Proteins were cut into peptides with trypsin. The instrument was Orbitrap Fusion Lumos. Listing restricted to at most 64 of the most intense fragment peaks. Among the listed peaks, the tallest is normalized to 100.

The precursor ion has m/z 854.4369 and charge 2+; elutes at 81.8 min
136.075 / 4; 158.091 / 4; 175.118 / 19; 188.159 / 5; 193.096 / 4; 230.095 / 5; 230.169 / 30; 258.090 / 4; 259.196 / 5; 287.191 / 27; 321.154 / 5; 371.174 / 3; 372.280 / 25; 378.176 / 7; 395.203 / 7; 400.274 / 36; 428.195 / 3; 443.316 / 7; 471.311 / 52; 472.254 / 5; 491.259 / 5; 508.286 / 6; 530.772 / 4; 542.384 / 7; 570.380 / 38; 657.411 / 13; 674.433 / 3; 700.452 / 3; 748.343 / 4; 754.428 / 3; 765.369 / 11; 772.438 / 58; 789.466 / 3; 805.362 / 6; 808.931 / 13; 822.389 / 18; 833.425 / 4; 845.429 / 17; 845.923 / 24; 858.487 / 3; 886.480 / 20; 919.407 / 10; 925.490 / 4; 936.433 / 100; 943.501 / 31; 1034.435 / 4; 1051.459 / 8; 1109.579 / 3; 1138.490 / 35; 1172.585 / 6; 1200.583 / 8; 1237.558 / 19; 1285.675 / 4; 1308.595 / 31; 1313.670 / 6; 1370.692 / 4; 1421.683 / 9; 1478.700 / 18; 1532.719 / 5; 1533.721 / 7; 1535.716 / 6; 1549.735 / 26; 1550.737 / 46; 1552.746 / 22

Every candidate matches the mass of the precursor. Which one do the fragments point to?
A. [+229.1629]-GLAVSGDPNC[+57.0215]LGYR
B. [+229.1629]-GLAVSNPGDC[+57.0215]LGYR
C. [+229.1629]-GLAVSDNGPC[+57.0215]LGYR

The answer is C. Matched fragment ions of the b and y series: 16 for A, 16 for B and 22 for C.

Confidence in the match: 0.99
Assignments: 136.08: imm. Y; 158.09: y1-NH3; 175.12: y1; 230.10: internal PC[+57.0215]-CO; 230.17: cleaved tag; 258.09: internal PC[+57.0215]; 259.20: a1; 287.19: b1; 321.15: y2-NH3; 371.17: internal PC[+57.0215]L; 372.28: a2; 378.18: y3-NH3; 395.20: y3; 400.27: b2; 428.20: internal GPC[+57.0215]L; 443.32: a3; 471.31: b3; 491.26: y4-NH3; 508.29: y4; 542.38: a4; 570.38: b4; 657.41: b5; 748.34: y6-NH3; 754.43: b6-H2O; 765.37: y6; 772.44: b6; 805.36: y7-NH3; 822.39: y7; 845.43: prec-H2O++; 845.92: prec-NH3++; 858.49: a7; 886.48: b7; 919.41: y8-NH3; 925.49: b8-H2O; 936.43: y8; 943.50: b8; 1034.44: y9-NH3; 1051.46: y9; 1138.49: y10; 1172.59: a10; 1200.58: b10; 1237.56: y11; 1285.68: a11; 1308.60: y12; 1313.67: b11; 1370.69: b12; 1421.68: y13